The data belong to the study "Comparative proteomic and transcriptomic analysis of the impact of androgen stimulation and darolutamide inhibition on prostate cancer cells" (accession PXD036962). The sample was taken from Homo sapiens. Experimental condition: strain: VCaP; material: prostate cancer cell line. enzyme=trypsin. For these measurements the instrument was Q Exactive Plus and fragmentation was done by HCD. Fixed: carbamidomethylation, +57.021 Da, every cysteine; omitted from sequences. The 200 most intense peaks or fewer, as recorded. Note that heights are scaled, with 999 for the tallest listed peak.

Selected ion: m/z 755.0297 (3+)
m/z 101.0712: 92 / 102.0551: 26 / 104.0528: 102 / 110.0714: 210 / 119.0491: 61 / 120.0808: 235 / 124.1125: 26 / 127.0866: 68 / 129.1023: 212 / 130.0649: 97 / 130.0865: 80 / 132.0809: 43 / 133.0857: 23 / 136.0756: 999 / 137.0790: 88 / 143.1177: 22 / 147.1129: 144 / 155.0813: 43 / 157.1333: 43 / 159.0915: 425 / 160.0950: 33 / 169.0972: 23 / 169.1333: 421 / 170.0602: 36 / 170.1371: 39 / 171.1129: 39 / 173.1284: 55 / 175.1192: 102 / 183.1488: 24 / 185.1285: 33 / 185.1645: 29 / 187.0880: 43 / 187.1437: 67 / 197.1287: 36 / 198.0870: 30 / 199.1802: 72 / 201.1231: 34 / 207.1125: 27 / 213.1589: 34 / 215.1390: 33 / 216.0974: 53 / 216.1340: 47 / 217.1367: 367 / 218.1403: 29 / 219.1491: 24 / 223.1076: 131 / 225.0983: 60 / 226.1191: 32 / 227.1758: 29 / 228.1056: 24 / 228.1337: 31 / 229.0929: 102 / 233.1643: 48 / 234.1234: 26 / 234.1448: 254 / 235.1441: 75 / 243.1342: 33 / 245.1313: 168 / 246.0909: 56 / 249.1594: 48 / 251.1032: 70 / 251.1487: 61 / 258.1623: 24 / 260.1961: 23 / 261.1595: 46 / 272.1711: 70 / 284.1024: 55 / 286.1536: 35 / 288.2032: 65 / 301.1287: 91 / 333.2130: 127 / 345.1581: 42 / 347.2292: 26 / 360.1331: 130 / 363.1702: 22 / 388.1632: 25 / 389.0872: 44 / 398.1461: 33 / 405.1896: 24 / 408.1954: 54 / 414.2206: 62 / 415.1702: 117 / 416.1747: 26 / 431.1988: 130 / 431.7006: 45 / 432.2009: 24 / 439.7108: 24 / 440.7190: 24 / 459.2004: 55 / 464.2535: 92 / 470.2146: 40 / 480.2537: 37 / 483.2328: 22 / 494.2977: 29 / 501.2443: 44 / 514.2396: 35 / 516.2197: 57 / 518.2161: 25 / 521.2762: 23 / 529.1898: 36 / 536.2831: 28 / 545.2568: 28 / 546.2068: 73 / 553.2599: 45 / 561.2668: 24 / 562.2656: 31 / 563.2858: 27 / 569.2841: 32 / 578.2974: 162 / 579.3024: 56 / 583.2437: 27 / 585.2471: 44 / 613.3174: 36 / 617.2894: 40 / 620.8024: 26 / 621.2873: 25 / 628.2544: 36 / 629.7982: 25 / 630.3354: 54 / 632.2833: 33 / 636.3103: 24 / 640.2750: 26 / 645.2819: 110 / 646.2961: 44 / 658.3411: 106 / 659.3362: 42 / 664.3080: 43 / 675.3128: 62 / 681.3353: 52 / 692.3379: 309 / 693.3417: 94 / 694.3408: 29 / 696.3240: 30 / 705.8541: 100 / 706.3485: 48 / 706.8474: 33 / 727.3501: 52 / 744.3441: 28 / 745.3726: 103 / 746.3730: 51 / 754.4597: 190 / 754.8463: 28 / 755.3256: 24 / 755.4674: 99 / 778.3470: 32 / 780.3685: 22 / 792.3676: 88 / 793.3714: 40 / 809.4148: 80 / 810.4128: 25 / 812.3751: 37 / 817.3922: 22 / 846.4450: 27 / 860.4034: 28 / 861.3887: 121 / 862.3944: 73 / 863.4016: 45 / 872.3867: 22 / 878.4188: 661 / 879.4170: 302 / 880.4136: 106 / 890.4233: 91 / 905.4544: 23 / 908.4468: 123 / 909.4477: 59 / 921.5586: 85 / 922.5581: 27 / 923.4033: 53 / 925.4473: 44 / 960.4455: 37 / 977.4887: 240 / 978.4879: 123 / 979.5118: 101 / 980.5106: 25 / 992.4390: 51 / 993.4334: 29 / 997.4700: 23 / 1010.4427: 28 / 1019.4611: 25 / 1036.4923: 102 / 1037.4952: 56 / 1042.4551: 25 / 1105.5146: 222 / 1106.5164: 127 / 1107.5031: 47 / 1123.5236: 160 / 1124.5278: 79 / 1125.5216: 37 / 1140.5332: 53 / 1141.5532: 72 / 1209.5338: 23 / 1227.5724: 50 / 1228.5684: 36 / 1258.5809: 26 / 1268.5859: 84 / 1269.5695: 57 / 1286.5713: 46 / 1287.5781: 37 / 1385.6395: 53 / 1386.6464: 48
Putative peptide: LMYIHSYQSYVWNNMVSK
Estimated probability: 0.99
Mods: none | Monoisotopic mass: 2262.0602 Da | Precursor error: +3.1 ppm | Explained intensity: 60% | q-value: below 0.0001 | From protein: Pseudouridylate synthase 7 homolog (PUS7, Q96PZ0) | Order not fixed by the main ion series: L1-M2, Y7-Q8
Ions assigned: 147.1129 = y1, 234.1448 = y2, 333.2130 = y3, 464.2535 = y4, 578.2974 = y5, 692.3379 = y6, 878.4188 = y7, 439.7108 = y7²⁺, 977.4887 = y8, 1227.5724 = y10, 245.1313 = b2, 408.1954 = b3, 521.2762 = b4, 658.3411 = b5, 745.3726 = b6, 1036.4923 = b8, 1123.5236 = b9, 562.2656 = b9²⁺, 129.1023 = y1-H2O, 130.0865 = y1-NH3, 216.1340 = y2-H2O, 561.2668 = y5-NH3, 675.3128 = y6-NH3, 860.4034 = y7-H2O, 861.3887 = y7-NH3, 431.1988 = y7-NH3²⁺, 890.4233 = b7-H2O, 1019.4611 = b8-NH3, 1105.5146 = b9-H2O, 553.2599 = b9-H2O²⁺, 1268.5859 = b10-H2O, 1269.5695 = b10-NH3, 217.1367 = a2, 198.0870 = internal QS-H2O, 216.0974 = internal QS, 223.1076 = internal SY-CO, 225.0983 = internal HS, 229.0929 = internal NN, 246.0909 = internal NM, 251.1032 = internal SY, 251.1487 = internal IH, 258.1623 = internal VW-CO, 286.1536 = internal VW, 301.1287 = internal WN, 345.1581 = internal NMV, 360.1331 = internal NNM, 388.1632 = internal HSY, 415.1702 = internal WNN, 459.2004 = internal NNMV, 501.2443 = internal YIHS, 514.2396 = internal VWNN, 516.2197 = internal HSYQ, 545.2568 = internal MYIH, 101.0712 = Q immonium, 104.0528 = M immonium, 110.0714 = H immonium, 136.0756 = Y immonium, 159.0915 = W immonium, 137.0790 = Y immonium+i, 160.0950 = W immonium+i, 218.1403 = a2+i, 416.1747 = internal WNN+i, 431.7006 = y7-NH3²⁺+i, 432.2009 = y7-NH3²⁺+2i, 579.3024 = y5+i, 693.3417 = y6+i, 694.3408 = y6+2i, 746.3730 = b6+i, 862.3944 = y7-NH3+i, 863.4016 = y7-NH3+2i, 879.4170 = y7+i, 880.4136 = y7+2i, 978.4879 = y8+i, 1037.4952 = b8+i, 1106.5164 = b9-H2O+i, 1124.5278 = b9+i, 1125.5216 = b9+2i, 1228.5684 = y10+i